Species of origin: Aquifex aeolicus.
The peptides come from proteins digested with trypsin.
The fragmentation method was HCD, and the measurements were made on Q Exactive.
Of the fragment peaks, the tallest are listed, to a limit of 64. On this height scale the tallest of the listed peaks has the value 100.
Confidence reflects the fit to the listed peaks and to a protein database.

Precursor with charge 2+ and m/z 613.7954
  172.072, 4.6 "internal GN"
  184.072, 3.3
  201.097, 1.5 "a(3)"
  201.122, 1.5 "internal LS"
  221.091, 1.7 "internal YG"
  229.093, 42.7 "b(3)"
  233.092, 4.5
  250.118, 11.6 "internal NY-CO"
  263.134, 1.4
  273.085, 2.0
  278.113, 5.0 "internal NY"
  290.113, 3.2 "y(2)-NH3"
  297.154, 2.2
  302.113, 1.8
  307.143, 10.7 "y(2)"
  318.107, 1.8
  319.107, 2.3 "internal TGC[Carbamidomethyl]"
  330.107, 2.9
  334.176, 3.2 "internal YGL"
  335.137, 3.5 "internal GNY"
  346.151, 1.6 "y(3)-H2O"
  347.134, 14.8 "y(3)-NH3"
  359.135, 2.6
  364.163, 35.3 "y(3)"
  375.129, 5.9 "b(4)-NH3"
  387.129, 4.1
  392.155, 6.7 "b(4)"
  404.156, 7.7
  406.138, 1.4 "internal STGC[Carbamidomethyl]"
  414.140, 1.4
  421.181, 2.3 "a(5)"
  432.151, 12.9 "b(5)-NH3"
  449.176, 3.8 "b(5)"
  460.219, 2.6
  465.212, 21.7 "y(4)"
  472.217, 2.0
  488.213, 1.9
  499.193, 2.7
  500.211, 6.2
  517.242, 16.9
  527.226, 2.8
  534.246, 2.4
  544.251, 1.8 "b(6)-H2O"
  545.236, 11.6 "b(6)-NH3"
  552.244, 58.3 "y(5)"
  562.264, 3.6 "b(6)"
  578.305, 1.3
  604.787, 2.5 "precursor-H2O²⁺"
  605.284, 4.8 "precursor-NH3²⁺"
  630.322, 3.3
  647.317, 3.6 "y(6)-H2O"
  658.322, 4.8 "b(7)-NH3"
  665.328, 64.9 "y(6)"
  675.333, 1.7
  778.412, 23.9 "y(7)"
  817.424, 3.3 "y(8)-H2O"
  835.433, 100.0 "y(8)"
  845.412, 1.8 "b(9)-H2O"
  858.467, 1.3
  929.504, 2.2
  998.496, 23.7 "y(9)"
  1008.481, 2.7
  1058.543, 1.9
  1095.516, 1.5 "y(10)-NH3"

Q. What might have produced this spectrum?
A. GGNYGLLSTGC[Carbamidomethyl]K (confidence 0.99)